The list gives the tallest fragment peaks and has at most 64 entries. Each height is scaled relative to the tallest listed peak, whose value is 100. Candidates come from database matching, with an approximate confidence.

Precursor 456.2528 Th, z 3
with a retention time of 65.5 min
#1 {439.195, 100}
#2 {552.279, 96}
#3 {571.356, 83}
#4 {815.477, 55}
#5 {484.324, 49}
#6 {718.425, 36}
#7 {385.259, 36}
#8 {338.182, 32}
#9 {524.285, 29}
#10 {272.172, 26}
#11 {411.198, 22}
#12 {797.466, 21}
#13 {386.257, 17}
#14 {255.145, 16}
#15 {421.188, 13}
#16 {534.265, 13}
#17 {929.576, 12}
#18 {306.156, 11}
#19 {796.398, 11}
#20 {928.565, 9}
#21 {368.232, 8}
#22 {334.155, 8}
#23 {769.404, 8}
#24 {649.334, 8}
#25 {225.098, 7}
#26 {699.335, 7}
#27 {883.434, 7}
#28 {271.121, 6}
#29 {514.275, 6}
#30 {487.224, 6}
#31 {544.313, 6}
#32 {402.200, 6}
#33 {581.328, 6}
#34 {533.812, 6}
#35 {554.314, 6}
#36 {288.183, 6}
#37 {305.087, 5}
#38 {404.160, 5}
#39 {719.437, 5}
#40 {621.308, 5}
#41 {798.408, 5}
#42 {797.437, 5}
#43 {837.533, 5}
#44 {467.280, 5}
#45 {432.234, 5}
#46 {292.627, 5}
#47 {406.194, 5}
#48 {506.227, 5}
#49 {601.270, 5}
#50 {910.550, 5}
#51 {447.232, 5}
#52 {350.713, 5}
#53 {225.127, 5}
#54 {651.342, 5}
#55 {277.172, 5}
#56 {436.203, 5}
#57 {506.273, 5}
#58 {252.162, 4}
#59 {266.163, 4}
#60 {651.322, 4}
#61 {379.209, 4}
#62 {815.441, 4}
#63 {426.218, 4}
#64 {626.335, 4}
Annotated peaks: 272.172 -> y2 +PR; 385.259 -> y3 +I; 484.324 -> y4 +V; 571.356 -> y5 +S; 718.425 -> y6 +F; 815.477 -> y7 +P; 928.565 -> y8 +L; 439.195 -> b4; 552.279 -> b5 +L; 649.334 -> b6 +P; 796.398 -> b7 +F; 883.434 -> b8 +S; 255.145 -> y2-NH3; 368.232 -> y3-NH3; 277.172 -> y5-H2O^2; 350.713 -> y6-H2O^2; 797.466 -> y7-H2O; 910.550 -> y8-H2O; 421.188 -> b4-H2O; 534.265 -> b5-H2O; 411.198 -> a4; 524.285 -> a5; 225.098 -> int(SH); 338.182 -> int(SHL); 544.313 -> int(PFSVI)
Top hit: DVSHLPFSVIPR (near certain)
PTMs: none; Monoisotopic mass: 1365.7405 Da; Intensity explained: 75%; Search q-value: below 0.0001

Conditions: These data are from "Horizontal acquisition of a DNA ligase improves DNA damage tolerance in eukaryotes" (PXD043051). The origin of the sample is Adineta vaga. Proteolytic enzyme: trypsin. Acquisition was done on timsTOF Pro.